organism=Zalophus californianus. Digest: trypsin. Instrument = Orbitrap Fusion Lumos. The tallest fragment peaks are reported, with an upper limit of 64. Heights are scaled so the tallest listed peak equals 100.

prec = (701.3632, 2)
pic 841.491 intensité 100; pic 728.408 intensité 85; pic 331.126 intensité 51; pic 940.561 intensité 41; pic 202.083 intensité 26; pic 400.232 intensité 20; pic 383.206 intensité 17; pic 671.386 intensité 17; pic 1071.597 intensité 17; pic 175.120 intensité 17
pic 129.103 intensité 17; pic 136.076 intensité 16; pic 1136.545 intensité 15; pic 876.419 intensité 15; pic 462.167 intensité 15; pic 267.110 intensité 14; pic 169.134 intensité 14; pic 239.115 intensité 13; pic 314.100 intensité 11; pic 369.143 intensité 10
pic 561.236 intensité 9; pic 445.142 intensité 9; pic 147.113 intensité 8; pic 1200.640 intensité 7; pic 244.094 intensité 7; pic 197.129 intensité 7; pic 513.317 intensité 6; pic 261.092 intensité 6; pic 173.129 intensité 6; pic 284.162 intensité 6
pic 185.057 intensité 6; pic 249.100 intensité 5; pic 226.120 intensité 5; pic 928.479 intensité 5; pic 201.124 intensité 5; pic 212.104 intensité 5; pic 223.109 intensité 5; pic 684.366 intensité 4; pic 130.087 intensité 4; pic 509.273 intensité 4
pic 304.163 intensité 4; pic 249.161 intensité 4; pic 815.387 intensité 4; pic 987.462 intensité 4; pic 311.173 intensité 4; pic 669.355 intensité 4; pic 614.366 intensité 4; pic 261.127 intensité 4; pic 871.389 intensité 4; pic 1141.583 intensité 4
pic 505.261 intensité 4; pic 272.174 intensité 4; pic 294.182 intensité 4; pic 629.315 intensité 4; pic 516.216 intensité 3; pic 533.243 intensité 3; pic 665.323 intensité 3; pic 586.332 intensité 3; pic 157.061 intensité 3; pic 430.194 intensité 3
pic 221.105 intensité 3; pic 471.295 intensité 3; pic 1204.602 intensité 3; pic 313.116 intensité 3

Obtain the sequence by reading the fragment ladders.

Given a precursor m/z of 701.3632 and a charge of 2+, the neutral mass equals 1400.712 Da.

The y ions, taken from the C-terminus, build up from water plus a proton (19.018):
y1 175.120: +156.102 = R
y3 400.232: +225.112 = perhaps P + Q (order unknown)
y4 513.317: +113.085 = L/I
y5 614.366: +101.049 = T
y6 671.386: +57.020 = G
y7 728.408: +57.022 = G
y8 841.491: +113.083 = L/I
y9 940.561: +99.070 = V
y10 1071.597: +131.036 = M
y11 1200.640: +129.043 = E
Whole peptide (MH+) minus the last y ion: 201.08 = perhaps N + S (order unknown)

In the b series, reading runs from the N-terminus and begins at a proton (1.007):
b2 202.083: +201.076 = perhaps N + S (order unknown)
b3 331.126: +129.043 = E
b4 462.167: +131.041 = M
b5 561.236: +99.069 = V

Result: (201.076 Da)EMVLGGTL(225.112 Da)R, incomplete where a mass is shown. Each L may be isoleucine.

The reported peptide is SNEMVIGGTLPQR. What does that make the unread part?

SN accounts for the 201.076 gap (calc. 201.075).
PQ accounts for the 225.112 gap (calc. 225.111).
The peptide's calculated mass is 1400.708 Da.

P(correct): 99%
Fragment matches: y1 at 175.120, b2-NH3 at 185.057, b2 at 202.083, internal PQ at 226.120, internal NE at 244.094, internal EM at 261.092, b3-H2O at 313.116, b3-NH3 at 314.100, b3 at 331.126, y3-NH3 at 383.206, y3 at 400.232, b4-NH3 at 445.142, b4 at 462.167, y4 at 513.317, a5 at 533.243, b5 at 561.236, y5 at 614.366, y6 at 671.386, y7 at 728.408, y8 at 841.491, y9 at 940.561, y10 at 1071.597, y11 at 1200.640